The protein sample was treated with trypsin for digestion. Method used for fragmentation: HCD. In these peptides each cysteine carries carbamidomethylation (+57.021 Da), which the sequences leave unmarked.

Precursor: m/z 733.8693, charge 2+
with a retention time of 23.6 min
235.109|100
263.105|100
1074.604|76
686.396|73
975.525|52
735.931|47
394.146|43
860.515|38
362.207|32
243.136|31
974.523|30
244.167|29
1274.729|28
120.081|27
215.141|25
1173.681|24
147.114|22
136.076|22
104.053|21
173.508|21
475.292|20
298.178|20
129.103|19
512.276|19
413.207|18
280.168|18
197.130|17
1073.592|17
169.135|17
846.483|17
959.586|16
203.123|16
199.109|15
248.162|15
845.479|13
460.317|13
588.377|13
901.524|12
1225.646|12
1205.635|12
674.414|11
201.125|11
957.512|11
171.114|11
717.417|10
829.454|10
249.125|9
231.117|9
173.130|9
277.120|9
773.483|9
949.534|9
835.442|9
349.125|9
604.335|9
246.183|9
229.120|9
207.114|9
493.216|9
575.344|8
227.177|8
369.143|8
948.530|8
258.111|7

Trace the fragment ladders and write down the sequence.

Precursor record: m/z 733.8693 | charge 2+ | neutral mass 1465.724 Da.

Reading the y ions from the C-terminus, with water plus a proton (19.018) as the start:
y1 147.114: +128.096 = K
y2 248.162: +101.048 = T
y3 362.207: +114.045 = N
y4 475.292: +113.085 = L/I
y5 588.377: +113.085 = L/I
y6 717.417: +129.040 = E
y7 845.479: +128.062 = Q
y8 974.523: +129.044 = E
y9 1073.592: +99.069 = V
Last y ion to MH+: 393.14 = an open gap

b series, N-terminal end first, starting from the mass of a proton (1.007):
b2 263.105: +262.098 = a gap that may be D + F, or M + M (this step gives no order)
b3 394.146: +131.041 = M
b4 493.216: +99.070 = V

So far the sequence reads (262.098 Da)MVEQELLNTK, with masses in place of the unread parts. L is written for L/I.

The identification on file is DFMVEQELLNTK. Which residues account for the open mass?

- DF: calculated 262.095, observed 262.098
The whole peptide comes to 1465.712 Da, against 1465.724 measured.

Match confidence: 99%
Fragment assignments:
immonium M	104.053
immonium F	120.081
y1-H2O+	129.103
y1+	147.114
a2+	235.109
y2+	248.162
b2+	263.105
y3+	362.207
b3+	394.146
y4+	475.292
b4+	493.216
y5+	588.377
y6+	717.417
y7+	845.479
y8+	974.523
y9+	1073.592